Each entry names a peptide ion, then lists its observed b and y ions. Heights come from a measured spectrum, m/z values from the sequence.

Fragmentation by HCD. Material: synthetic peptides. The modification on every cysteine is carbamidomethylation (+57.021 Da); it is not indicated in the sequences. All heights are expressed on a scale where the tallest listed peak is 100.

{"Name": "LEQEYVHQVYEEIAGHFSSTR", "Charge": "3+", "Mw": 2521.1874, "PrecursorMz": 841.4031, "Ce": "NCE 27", "peak_list": {"175.119": [16, "y_1"], "243.134": [34, "b_2"], "367.683": [35, "y_6++"], "371.193": [23, "b_3"], "396.193": [25, "y_7++"], "431.712": [42, "y_8++"], "450.231": [19, "y_4"], "488.254": [21, "y_9++"], "500.235": [19, "b_4"], "514.246": [6, "b_8++"], "552.775": [12, "y_10++"], "563.780": [8, "b_9++"], "597.299": [44, "y_5"], "645.312": [12, "b_10++"], "663.298": [20, "b_5"], "698.828": [13, "y_12++"], "709.833": [25, "b_11++"], "734.358": [38, "y_6"], "748.362": [7, "y_13++"], "762.367": [14, "b_6"], "774.354": [45, "b_12++"], "791.379": [80, "y_7"], "812.392": [28, "y_14++"], "830.896": [8, "b_13++"], "862.417": [90, "y_8"], "880.921": [100, "y_15++"], "899.426": [15, "b_7"], "930.455": [37, "y_16++"], "963.455": [12, "b_16++"], "975.501": [18, "y_9"], "1011.987": [43, "y_17++"], "1027.484": [9, "b_8"], "1036.989": [7, "b_17++"], "1076.508": [25, "y_18++"], "1104.543": [14, "y_10"], "1126.553": [21, "b_9"], "1140.538": [34, "y_19++"], "1205.059": [11, "y_20++"], "1233.586": [11, "y_11"], "1289.616": [17, "b_10"], "1396.649": [9, "y_12"], "1418.659": [7, "b_11"], "1547.701": [16, "b_12"]}}

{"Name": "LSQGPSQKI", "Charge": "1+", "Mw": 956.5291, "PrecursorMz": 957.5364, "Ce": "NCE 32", "peak_list": {"260.197": [18, "y_2"], "386.203": [14, "b_4"], "572.340": [59, "y_5"], "629.362": [100, "y_6"], "698.347": [28, "b_7"], "757.420": [23, "y_7"], "826.442": [29, "b_8"], "844.452": [55, "y_8"]}}

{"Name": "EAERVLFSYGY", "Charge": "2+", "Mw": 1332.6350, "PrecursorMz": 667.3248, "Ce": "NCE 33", "peak_list": {"182.081": [100, "y_1"], "239.103": [98, "y_2"], "402.166": [19, "y_3"], "423.229": [3, "b_7++"], "466.745": [3, "b_8++"], "486.231": [16, "b_4"], "489.198": [3, "y_4"], "567.285": [14, "y_9++"], "585.299": [16, "b_5"], "698.383": [45, "b_6"], "845.452": [58, "b_7"], "932.484": [76, "b_8"], "1004.520": [3, "y_8"], "1095.547": [41, "b_9"], "1133.563": [4, "y_9"], "1152.568": [37, "b_10"]}}

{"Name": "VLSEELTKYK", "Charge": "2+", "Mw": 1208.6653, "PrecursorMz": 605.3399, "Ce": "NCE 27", "peak_list": {"147.113": [5, "y_1"], "213.160": [33, "b_2"], "300.192": [4, "b_3"], "310.176": [7, "y_2"], "391.226": [1, "y_6++"], "429.234": [1, "b_4"], "438.271": [4, "y_3"], "455.748": [2, "y_7++"], "499.264": [36, "y_8++"], "539.319": [8, "y_4"], "555.806": [34, "y_9++"], "558.277": [3, "b_5"], "652.403": [8, "y_5"], "671.361": [2, "b_6"], "772.409": [1, "b_7"], "781.445": [13, "y_6"], "900.504": [2, "b_8"], "910.488": [10, "y_7"], "997.520": [100, "y_8"], "1063.567": [4, "b_9"], "1110.604": [8, "y_9"]}}

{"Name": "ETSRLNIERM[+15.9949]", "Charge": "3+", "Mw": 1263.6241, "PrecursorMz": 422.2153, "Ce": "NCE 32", "peak_list": {"166.053": [9, "y_1"], "231.098": [3, "b_2"], "282.644": [7, "y_4++"], "322.154": [49, "y_2"], "451.197": [100, "y_3"], "474.258": [9, "y_7++"], "517.774": [55, "y_8++"], "564.281": [44, "y_4"], "568.298": [20, "y_9++"], "587.315": [4, "b_5"], "678.324": [17, "y_5"], "701.358": [5, "b_6"], "791.408": [4, "y_6"]}}

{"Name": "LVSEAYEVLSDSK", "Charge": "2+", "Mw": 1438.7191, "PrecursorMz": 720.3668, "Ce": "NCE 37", "peak_list": {"147.113": [13, "y_1"], "213.160": [94, "b_2"], "234.145": [84, "y_2"], "300.192": [20, "b_3"], "349.172": [30, "y_3"], "429.234": [5, "b_4"], "436.204": [100, "y_4"], "500.271": [3, "b_5"], "549.288": [88, "y_5"], "648.356": [49, "y_6"], "663.335": [2, "b_6"], "777.399": [31, "y_7"], "792.377": [5, "b_7"], "940.462": [27, "y_8"], "1011.499": [24, "y_9"], "1140.542": [6, "y_10"], "1227.574": [32, "y_11"], "1326.642": [2, "y_12"]}}

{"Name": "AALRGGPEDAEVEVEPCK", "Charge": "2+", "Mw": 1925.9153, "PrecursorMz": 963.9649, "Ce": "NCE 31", "peak_list": {"147.113": [3, "y_1"], "307.143": [13, "y_2"], "404.196": [100, "y_3"], "412.267": [4, "b_4"], "469.738": [1, "b_10++"], "533.239": [12, "y_4"], "534.259": [9, "b_11++"], "583.794": [4, "b_12++"], "632.307": [10, "y_5"], "648.315": [9, "b_13++"], "752.405": [4, "b_8"], "761.350": [6, "y_6"], "762.370": [3, "b_15++"], "860.418": [4, "y_7"], "867.432": [24, "b_9"], "938.469": [3, "b_10"], "1060.498": [8, "y_9"], "1067.512": [15, "b_11"], "1166.580": [10, "b_12"], "1175.525": [1, "y_10"], "1295.623": [18, "b_13"], "1394.691": [12, "b_14"], "1515.663": [1, "y_14"], "1523.734": [41, "b_15"]}}

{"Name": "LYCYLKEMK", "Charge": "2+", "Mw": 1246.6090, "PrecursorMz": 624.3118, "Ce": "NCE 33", "peak_list": {"147.113": [100, "y_1"], "277.155": [59, "b_2"], "278.153": [76, "y_2"], "407.196": [38, "y_3"], "437.185": [52, "b_3"], "486.238": [17, "y_7++"], "535.291": [46, "y_4"], "648.375": [29, "y_5"], "811.438": [38, "y_6"], "970.470": [14, "b_7"], "971.469": [82, "y_7"], "1134.532": [9, "y_8"]}}